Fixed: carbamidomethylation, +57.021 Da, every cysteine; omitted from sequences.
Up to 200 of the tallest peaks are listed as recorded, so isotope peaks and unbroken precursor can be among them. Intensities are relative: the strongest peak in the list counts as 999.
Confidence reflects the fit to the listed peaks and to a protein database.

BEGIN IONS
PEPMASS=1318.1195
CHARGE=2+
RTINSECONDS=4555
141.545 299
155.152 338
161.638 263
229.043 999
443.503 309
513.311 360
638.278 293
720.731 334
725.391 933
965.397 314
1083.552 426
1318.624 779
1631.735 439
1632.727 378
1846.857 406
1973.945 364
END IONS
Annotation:
* 513.311 = y4
* 725.391 = y6 +PD
* 1083.552 = y9 +QTE
* 1631.735 = y14
* 1973.945 = y17 +QTI
* 1846.857 = b18-CH4SO
* 1632.727 = y14+i
Suggested sequence: AM(ox)SSVGIQTISDCSVQTEPDQLPR 60%; else another sequence or form 40%
Neutral mass: 2634.224 Da

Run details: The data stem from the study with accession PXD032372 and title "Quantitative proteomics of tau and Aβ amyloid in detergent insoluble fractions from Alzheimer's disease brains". This sample is of Homo sapiens origin. Recorded for this sample: material: frontal cortex; clinical group: Alzheimer's disease. The protein sample was treated with trypsin for digestion. Instrument: Orbitrap Eclipse (fragmentation by HCD).